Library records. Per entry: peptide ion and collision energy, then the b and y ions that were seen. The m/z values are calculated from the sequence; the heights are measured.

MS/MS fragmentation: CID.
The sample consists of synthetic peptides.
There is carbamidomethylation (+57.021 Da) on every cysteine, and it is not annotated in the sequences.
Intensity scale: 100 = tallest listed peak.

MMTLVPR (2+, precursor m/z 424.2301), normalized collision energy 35
1. 175.119 2% [y1]
2. 263.088 32% [b2]
3. 272.172 16% [y2]
4. 293.190 3% [y5^2+]
5. 358.710 4% [y6^2+]
6. 364.136 24% [b3]
7. 371.240 25% [y3]
8. 477.220 7% [b4]
9. 484.324 38% [y4]
10. 576.288 7% [b5]
11. 585.372 100% [y5]
12. 716.412 11% [y6]

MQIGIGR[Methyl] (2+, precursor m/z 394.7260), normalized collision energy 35
1. 246.156 7% [y2]
2. 260.106 62% [b2]
3. 329.206 4% [y6^2+]
4. 359.240 4% [y3]
5. 373.190 29% [b3]
6. 416.262 46% [y4]
7. 430.212 2% [b4]
8. 529.346 100% [y5]
9. 543.296 4% [b5]
10. 657.404 6% [y6]

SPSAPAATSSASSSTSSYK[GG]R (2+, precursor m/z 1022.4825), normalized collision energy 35
1. 343.161 3% [b4]
2. 417.257 6% [y2]
3. 511.251 4% [b6]
4. 580.320 9% [y3]
5. 582.288 3% [b7]
6. 594.286 2% [y10^2+]
7. 637.802 2% [y11^2+]
8. 667.352 19% [y4]
9. 683.336 3% [b8]
10. 731.842 4% [y13^2+]
11. 754.384 14% [y5]
12. 770.368 3% [b9]
13. 802.879 6% [y15^2+]
14. 851.406 100% [y16^2+]
15. 855.432 10% [y6]
16. 857.400 5% [b10]
17. 886.924 30% [y17^2+]
18. 928.437 10% [b11]
19. 930.440 27% [y18^2+]
20. 942.464 19% [y7]
21. 978.966 12% [y19^2+]
22. 1029.496 17% [y8]
23. 1102.501 3% [b13]
24. 1116.528 51% [y9]
25. 1187.565 18% [y10]
26. 1189.533 2% [b14]
27. 1274.597 26% [y11]
28. 1290.581 5% [b15]
29. 1361.629 28% [y12]
30. 1377.613 1% [b16]
31. 1462.677 36% [y13]
32. 1464.645 2% [b17]
33. 1533.714 15% [y14]
34. 1604.751 4% [y15]
35. 1627.708 1% [b18]
36. 1701.804 36% [y16]
37. 1772.841 2% [y17]
38. 1869.846 9% [b19]

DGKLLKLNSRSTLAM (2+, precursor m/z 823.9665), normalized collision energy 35
1. 301.151 4% [b3]
2. 383.200 1% [y7^2+]
3. 384.753 2% [b7^2+]
4. 414.235 21% [b4]
5. 522.259 1% [y5]
6. 527.319 27% [b5]
7. 560.811 2% [y10^2+]
8. 563.341 3% [b10^2+]
9. 606.857 2% [b11^2+]
10. 617.353 2% [y11^2+]
11. 655.414 7% [b6]
12. 657.380 10% [b12^2+]
13. 673.895 10% [y12^2+]
14. 678.360 7% [y6]
15. 713.922 55% [b13^2+]
16. 737.942 11% [y13^2+]
17. 749.441 100% [b14^2+]
18. 765.392 15% [y7]
19. 766.453 70% [y14^2+]
20. 768.498 15% [b7]
21. 879.435 39% [y8]
22. 882.541 8% [b8]
23. 969.573 3% [b9]
24. 992.519 72% [y9]
25. 1120.614 53% [y10]
26. 1125.674 4% [b10]
27. 1212.706 2% [b11]
28. 1233.698 32% [y11]
29. 1313.754 1% [b12]
30. 1346.782 12% [y12]

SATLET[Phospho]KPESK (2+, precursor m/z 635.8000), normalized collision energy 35
1. 234.145 46% [y2]
2. 260.124 16% [b3]
3. 294.671 5% [y5^2+]
4. 363.187 4% [y3]
5. 373.208 7% [b4]
6. 385.178 4% [y6^2+]
7. 406.184 6% [b7^2+]
8. 449.700 7% [y7^2+]
9. 454.710 2% [b8^2+]
10. 460.240 90% [y4]
11. 502.251 20% [b5]
12. 506.242 21% [y8^2+]
13. 519.231 9% [b9^2+]
14. 556.765 100% [y9^2+]
15. 562.747 9% [b10^2+]
16. 588.335 62% [y5]
17. 592.284 22% [y10^2+]
18. 683.265 3% [b6]
19. 769.349 34% [y6]
20. 811.360 23% [b7]
21. 898.392 37% [y7]
22. 908.412 6% [b8]
23. 1011.476 22% [y8]
24. 1037.455 38% [b9]
25. 1112.523 3% [y9]
26. 1124.487 7% [b10]

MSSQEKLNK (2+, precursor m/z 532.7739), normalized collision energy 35
1. 219.080 12% [b2]
2. 261.156 12% [y2]
3. 374.240 19% [y3]
4. 423.738 100% [y7^2+]
5. 467.254 75% [y8^2+]
6. 502.335 50% [y4]
7. 563.213 19% [b5]
8. 631.377 31% [y5]
9. 691.308 19% [b6]
10. 759.436 19% [y6]
11. 804.392 25% [b7]
12. 846.468 50% [y7]
13. 918.435 38% [b8]
14. 933.500 31% [y8]

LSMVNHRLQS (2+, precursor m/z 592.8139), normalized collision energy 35
1. 201.123 3% [b2]
2. 234.108 3% [y2]
3. 320.680 2% [y5^2+]
4. 332.164 9% [b3]
5. 341.671 1% [b6^2+]
6. 347.193 2% [y3]
7. 377.701 7% [y6^2+]
8. 419.721 7% [b7^2+]
9. 427.236 17% [y7^2+]
10. 431.232 8% [b4]
11. 476.263 16% [b8^2+]
12. 492.756 45% [y8^2+]
13. 503.294 71% [y4]
14. 536.272 48% [y9^2+]
15. 540.293 100% [b9^2+]
16. 545.275 10% [b5]
17. 640.353 33% [y5]
18. 682.334 12% [b6]
19. 754.395 77% [y6]
20. 838.435 13% [b7]
21. 853.464 27% [y7]
22. 951.519 15% [b8]
23. 984.504 8% [y8]
24. 1071.536 2% [y9]

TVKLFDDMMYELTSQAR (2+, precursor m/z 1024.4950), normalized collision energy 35
1. 329.218 4% [b3]
2. 374.215 3% [y3]
3. 442.302 26% [b4]
4. 461.247 20% [y4]
5. 484.246 1% [y8^2+]
6. 541.256 2% [b9^2+]
7. 562.294 33% [y5]
8. 589.371 15% [b5]
9. 622.788 2% [b10^2+]
10. 675.378 37% [y6]
11. 687.309 3% [b11^2+]
12. 704.398 38% [b6]
13. 730.313 4% [y12^2+]
14. 743.851 2% [b12^2+]
15. 794.375 2% [b13^2+]
16. 803.847 3% [y13^2+]
17. 804.421 43% [y7]
18. 819.425 32% [b7]
19. 837.891 4% [b14^2+]
20. 860.389 5% [y14^2+]
21. 901.921 4% [b15^2+]
22. 924.437 71% [y15^2+]
23. 937.439 4% [b16^2+]
24. 950.465 17% [b8]
25. 967.484 80% [y8]
26. 973.971 8% [y16^2+]
27. 1081.506 19% [b9]
28. 1098.525 45% [y9]
29. 1229.565 67% [y10]
30. 1244.569 17% [b10]
31. 1344.592 100% [y11]
32. 1373.612 15% [b11]
33. 1459.619 66% [y12]
34. 1486.696 18% [b12]
35. 1587.743 13% [b13]
36. 1606.688 75% [y13]
37. 1674.775 4% [b14]
38. 1719.772 34% [y14]
39. 1802.834 5% [b15]
40. 1847.867 4% [y15]
41. 1873.871 6% [b16]

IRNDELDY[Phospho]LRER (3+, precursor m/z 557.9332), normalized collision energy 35
1. 175.119 8% [y1]
2. 230.635 11% [y3^2+]
3. 270.192 5% [b2]
4. 287.177 11% [y4^2+]
5. 304.162 6% [y2]
6. 314.656 1% [b5^2+]
7. 384.235 2% [b3]
8. 408.692 100% [y5^2+]
9. 428.712 2% [b7^2+]
10. 460.263 3% [y3]
11. 466.205 10% [y6^2+]
12. 499.262 32% [b4]
13. 522.747 33% [y7^2+]
14. 550.226 4% [b8^2+]
15. 573.347 2% [y4]
16. 587.269 27% [y8^2+]
17. 628.305 26% [b5]
18. 644.782 5% [y9^2+]
19. 684.819 13% [b10^2+]
20. 701.804 22% [y10^2+]
21. 741.389 11% [b6]
22. 749.340 42% [b11^2+]
23. 779.854 1% [y11^2+]
24. 816.376 5% [y5]
25. 856.416 38% [b7]
26. 931.403 5% [y6]
27. 1099.446 4% [b8]
28. 1212.530 2% [b9]

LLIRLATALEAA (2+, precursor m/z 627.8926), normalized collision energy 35
1. 290.135 6% [y3]
2. 403.219 9% [y4]
3. 426.787 3% [b8^2+]
4. 474.256 6% [y5]
5. 483.329 13% [b9^2+]
6. 496.361 5% [b4]
7. 514.809 4% [y10^2+]
8. 547.850 74% [b10^2+]
9. 571.351 13% [y11^2+]
10. 575.304 23% [y6]
11. 583.369 100% [b11^2+]
12. 609.445 10% [b5]
13. 680.482 20% [b6]
14. 781.529 11% [b7]
15. 852.567 28% [b8]
16. 965.651 34% [b9]
17. 1028.610 2% [y10]
18. 1094.693 17% [b10]

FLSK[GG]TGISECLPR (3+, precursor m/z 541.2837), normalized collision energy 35
1. 175.119 3% [y1]
2. 261.160 21% [b2]
3. 272.172 15% [y2]
4. 273.147 5% [y4^2+]
5. 295.668 2% [b4^2+]
6. 337.668 4% [y5^2+]
7. 346.192 1% [b5^2+]
8. 348.192 3% [b3]
9. 374.703 3% [b6^2+]
10. 381.184 22% [y6^2+]
11. 385.256 10% [y3]
12. 431.245 10% [b7^2+]
13. 437.726 4% [y7^2+]
14. 466.237 8% [y8^2+]
15. 474.761 9% [b8^2+]
16. 516.761 17% [y9^2+]
17. 545.286 7% [y4]
18. 590.330 5% [b4]
19. 619.298 7% [b10^2+]
20. 637.830 10% [y10^2+]
21. 674.329 13% [y5]
22. 675.840 7% [b11^2+]
23. 681.346 100% [y11^2+]
24. 691.377 6% [b5]
25. 724.366 5% [b12^2+]
26. 737.888 12% [y12^2+]
27. 748.399 13% [b6]
28. 761.361 20% [y6]
29. 861.483 10% [b7]
30. 931.467 2% [y8]
31. 948.515 1% [b8]
32. 1032.514 1% [y9]

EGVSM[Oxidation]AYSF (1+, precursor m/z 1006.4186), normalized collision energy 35
1. 416.182 1% [y3]
2. 487.219 3% [y4]
3. 520.207 21% [b5]
4. 591.244 22% [b6]
5. 634.254 13% [y5]
6. 721.286 37% [y6]
7. 754.308 100% [b7]
8. 820.355 3% [y7]
9. 841.340 82% [b8]

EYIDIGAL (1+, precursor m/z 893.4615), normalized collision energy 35
1. 293.113 2% [b2]
2. 373.245 4% [y4]
3. 406.197 2% [b3]
4. 488.271 6% [y5]
5. 521.224 25% [b4]
6. 601.356 5% [y6]
7. 634.308 43% [b5]
8. 691.330 18% [b6]
9. 762.367 100% [b7]